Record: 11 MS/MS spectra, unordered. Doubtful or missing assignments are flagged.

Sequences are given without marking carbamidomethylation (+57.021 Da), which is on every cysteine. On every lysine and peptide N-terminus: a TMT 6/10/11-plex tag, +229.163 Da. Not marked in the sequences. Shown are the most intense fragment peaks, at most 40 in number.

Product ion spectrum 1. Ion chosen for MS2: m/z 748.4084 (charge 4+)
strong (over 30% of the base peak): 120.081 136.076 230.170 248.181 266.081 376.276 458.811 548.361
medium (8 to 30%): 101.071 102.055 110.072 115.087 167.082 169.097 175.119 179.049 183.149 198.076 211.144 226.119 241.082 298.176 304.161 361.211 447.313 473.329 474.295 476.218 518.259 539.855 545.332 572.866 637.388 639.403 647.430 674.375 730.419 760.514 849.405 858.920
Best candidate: MLAEREEALEEADELDRLVTAK selected as M+1, 90%
Modified residues: only the fixed ones; Order not shown by the fragments: R5-E11, A12-D13, L15-D16
Fragment matches:
immonium E 102.055
whole tag 230.170
b1 361.211
y1 376.276
y2 447.313
y6++ 458.811
b2 474.295
b3 545.332
y3 548.361
y8++ 572.866
y9++ 637.388
y4 647.430
b4 674.375
y11++ 730.419
y5 760.514
b13++ 858.920

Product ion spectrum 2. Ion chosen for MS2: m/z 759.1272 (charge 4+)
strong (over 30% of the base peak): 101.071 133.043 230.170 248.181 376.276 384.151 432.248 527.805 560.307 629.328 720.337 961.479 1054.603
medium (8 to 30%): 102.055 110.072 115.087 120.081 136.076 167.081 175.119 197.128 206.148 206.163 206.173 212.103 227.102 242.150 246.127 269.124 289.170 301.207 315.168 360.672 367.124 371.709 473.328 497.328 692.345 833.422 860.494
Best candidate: no peptide assigned

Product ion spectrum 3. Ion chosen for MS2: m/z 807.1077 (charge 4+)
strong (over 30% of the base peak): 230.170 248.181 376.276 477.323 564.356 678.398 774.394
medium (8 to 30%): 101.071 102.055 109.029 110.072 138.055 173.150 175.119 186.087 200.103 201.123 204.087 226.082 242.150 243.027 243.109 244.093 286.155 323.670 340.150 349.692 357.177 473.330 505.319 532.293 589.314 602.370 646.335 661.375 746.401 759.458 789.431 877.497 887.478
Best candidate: no confident match

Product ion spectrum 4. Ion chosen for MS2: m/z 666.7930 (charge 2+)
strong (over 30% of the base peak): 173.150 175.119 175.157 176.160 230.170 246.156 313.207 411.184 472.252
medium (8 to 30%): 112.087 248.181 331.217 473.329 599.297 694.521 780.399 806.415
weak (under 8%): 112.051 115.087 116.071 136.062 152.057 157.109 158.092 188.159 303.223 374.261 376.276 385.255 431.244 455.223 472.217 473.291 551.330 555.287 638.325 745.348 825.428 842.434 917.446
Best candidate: T[Phospho]PATT[Phospho]PEAR, 90% or TPAT[Phospho]T[Phospho]PEAR, 5%
Modified residues: phosphorylation on T1 and phosphorylation on T5; Precursor mass error: -0.9 ppm; Order not shown by the fragments: P2-T5, P6-E7
Fragment matches for the first candidate:
immonium R-NH3 112.087
y1-H2O 157.109
y1-NH3 158.092
y1 175.119
whole tag 230.170
y2 246.156
b1 411.184
y4-NH3 455.223
y4 472.252
y5-H3PO4 555.287

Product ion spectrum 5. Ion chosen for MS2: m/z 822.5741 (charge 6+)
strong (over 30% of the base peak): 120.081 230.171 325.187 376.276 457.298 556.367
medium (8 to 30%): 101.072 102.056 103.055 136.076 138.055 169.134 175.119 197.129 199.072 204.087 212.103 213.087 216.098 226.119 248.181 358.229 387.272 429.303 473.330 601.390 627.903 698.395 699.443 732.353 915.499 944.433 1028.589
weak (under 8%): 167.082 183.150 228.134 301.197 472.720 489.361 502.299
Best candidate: not identified

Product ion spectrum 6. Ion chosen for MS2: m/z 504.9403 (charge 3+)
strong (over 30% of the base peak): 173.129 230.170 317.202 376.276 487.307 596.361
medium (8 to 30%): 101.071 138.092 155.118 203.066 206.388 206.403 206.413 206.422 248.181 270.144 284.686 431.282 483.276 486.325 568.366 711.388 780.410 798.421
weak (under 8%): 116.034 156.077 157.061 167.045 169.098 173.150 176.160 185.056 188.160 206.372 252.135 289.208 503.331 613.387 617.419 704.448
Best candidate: SPS[Phospho]IDSIQK, 95%
Modified residues: phosphorylation on S3; Precursor mass error: -0.8 ppm; Order not shown by the fragments: P2-D5, I7-Q8
Fragment matches:
immonium Q 101.071
internal DS-H2O 185.056
internal DS 203.066
whole tag 230.170
a1 289.208
b1 317.202
y1 376.276
b3-H3PO4 483.276
y2-H2O 486.325
y2-NH3 487.307
b4-H3PO4 596.361
y3 617.419
y4 704.448
b5-H3PO4 711.388
b6-H3PO4 798.421

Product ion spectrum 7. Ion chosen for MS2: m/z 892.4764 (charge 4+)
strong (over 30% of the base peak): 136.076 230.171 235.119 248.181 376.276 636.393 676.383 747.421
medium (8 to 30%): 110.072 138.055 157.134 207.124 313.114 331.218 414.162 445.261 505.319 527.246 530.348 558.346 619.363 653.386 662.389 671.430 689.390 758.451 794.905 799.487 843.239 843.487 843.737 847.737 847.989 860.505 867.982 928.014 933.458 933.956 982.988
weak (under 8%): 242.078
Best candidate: no reliable match

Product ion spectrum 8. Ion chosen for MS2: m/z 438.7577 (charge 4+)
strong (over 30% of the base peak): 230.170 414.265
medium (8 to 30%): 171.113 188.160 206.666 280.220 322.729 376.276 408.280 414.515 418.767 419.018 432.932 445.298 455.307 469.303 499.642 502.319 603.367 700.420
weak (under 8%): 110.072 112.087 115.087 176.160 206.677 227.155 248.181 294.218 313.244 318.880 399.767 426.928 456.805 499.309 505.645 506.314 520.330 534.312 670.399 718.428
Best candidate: KGPGRPTGS[Phospho]K, 80% or KGPGRPT[Phospho]GSK, 15%
Fragment matches for the first candidate:
immonium R-NH3 112.087
whole tag 230.170
b1++ 294.218
b5+++ 318.880
b2++ 322.729
y1 376.276
b4++ 399.767
precursor-H3PO4++++ 414.265
precursor-H3PO4++++ M+1 414.515
y2-H3PO4 445.298
b5-NH3++ 469.303
y3-H3PO4 502.319
y9-H3PO4++ 534.312
y4-H3PO4 603.367
y5-H3PO4 700.420

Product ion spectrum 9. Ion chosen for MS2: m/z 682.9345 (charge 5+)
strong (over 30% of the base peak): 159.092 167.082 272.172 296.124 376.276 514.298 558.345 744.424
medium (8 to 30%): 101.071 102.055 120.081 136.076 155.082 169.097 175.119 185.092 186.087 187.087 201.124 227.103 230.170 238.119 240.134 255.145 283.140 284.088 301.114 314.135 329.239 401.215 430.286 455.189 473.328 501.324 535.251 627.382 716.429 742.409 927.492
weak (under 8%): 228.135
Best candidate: no confident match

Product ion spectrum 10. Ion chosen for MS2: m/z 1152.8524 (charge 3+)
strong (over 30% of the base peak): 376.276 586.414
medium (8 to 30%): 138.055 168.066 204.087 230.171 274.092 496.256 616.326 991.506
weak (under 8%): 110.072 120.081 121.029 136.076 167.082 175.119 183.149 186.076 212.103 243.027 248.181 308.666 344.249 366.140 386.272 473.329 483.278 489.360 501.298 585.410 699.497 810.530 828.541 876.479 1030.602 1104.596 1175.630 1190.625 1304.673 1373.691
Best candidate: no peptide assigned

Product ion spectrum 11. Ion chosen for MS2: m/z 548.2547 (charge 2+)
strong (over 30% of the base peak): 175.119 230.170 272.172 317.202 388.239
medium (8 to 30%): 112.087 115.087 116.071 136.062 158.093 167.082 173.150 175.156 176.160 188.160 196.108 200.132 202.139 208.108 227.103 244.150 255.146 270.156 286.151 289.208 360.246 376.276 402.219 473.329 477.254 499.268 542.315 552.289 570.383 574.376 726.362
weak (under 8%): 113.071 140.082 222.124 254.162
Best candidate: SEPS[Phospho]NPR, 95%
Modified residues: phosphorylation on S4; Precursor mass error: -1.1 ppm; Order not shown by the fragments: E2-N5
Fragment matches:
immonium R-NH3 112.087
y1-NH3 158.093
y1 175.119
whole tag 230.170
y2-H2O 254.162
y2-NH3 255.146
y2 272.172
a1 289.208
b1 317.202
precursor-H3PO4++ 499.268
y5-H3PO4 552.289
b5-H3PO4 726.362

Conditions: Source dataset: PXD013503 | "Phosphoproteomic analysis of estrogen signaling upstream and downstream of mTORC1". The material is from Homo sapiens. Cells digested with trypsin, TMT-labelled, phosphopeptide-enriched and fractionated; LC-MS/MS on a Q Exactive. Spectra from Q Exactive.